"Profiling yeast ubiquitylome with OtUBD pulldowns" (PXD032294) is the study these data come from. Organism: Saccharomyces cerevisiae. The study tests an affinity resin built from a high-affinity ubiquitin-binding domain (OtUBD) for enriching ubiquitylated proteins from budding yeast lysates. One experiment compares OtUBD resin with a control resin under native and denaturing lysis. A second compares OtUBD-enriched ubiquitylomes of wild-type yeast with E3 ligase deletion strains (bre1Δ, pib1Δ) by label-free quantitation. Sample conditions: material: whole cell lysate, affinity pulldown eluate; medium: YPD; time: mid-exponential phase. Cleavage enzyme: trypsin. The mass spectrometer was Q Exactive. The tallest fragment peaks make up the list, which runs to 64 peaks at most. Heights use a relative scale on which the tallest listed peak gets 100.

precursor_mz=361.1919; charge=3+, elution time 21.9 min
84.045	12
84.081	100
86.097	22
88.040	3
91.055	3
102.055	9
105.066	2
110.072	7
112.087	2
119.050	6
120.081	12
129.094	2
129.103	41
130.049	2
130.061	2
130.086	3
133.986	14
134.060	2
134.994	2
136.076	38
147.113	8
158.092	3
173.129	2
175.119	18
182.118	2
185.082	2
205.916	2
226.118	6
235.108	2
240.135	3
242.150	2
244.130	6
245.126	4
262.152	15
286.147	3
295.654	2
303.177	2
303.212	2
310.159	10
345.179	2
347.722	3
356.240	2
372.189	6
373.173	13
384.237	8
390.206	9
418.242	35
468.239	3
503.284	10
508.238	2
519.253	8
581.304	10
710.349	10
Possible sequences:
1. KDKEYGVSR: 99%
Modified residues: none | Error: -2.3 ppm | Intensity explained: 57% | Backbone bonds with an ion: 6 of 8 | Source protein: ATP-dependent RNA helicase DBP9 (DBP9, Q06218) | Position in protein: 377-385 | Precursor neutral mass: 1080.554 Da | Stretches of unproven order: K1-D2, G6-V7
Assignments: imm. E-18 = 84.045, imm. K-17 = 84.081, imm. D = 88.040, imm. E = 102.055, imm. R-17 = 112.087, imm. Y = 136.076, y1-17 = 158.092, y1 = 175.119, b2-18 = 226.118, b2 = 244.130, y2-17 = 245.126, y2 = 262.152, DKE internal = 373.173, y4 = 418.242, y5 = 581.304, y6 = 710.349